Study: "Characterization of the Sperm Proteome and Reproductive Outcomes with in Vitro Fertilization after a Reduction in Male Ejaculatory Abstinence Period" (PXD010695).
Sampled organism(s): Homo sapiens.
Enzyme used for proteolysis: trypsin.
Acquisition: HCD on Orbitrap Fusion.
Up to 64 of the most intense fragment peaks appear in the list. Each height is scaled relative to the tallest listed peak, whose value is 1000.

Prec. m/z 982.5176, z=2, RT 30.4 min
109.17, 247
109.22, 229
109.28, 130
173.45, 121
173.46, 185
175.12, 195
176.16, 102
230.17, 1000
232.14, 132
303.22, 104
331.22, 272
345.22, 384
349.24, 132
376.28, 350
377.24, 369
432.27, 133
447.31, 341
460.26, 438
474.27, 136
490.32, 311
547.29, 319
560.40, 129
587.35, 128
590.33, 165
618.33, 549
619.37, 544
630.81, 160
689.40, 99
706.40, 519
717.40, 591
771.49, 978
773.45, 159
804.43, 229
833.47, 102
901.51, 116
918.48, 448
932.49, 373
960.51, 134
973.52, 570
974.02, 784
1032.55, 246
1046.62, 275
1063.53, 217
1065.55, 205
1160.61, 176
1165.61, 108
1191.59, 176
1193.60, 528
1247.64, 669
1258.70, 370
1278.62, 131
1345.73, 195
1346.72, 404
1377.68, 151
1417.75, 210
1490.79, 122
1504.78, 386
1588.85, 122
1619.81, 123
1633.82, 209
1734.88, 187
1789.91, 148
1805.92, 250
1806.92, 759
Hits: {"(tmt)-TESAVSQMQSVIELGR": "firm, 99%"}
Modifications: a TMT 6/10/11-plex tag on the N-terminus | Theoretical neutral mass: 1963.0247 Da | Backbone bonds with an ion: 15 of 15 | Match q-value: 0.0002 | Source protein: Isoleucine--tRNA ligase, cytoplasmic (IARS1, P41252) | Precursor neutral mass: 1963.021 Da | Stretches of unproven order: none
Annotated peaks:
y1	175.12
tag ion	230.17
y2	232.14
a1	303.22
b1	331.22
y3	345.22
a2	432.27
b2	460.26
y4	474.27
b3	547.29
y5	587.35
a4	590.33
b4	618.33
a5	689.40
b5	717.40
y7	773.45
b6	804.43
y8	901.51
b7	932.49
precursor-H2O^2+	973.52
precursor-H2O^2+ iso1	974.02
y9	1032.55
b8	1063.53
y10	1160.61
b9	1191.59
y11	1247.64
b10	1278.62
y12	1346.72
b11	1377.68
y13	1417.75
y14	1504.78
b13	1619.81
y15	1633.82
b15	1789.91
Probably co-isolated: (tmt)-FLESPDFQPNIAK(tmt)/2 at m/z 982.55, with y1 376.28, y2 447.31, b2 490.32, y3 560.40, b3 619.37, b4 706.40, y5 771.49, b6 918.48, y7 1046.62, b7 1065.55, b8 1193.60, y9 1258.70, y10 1345.73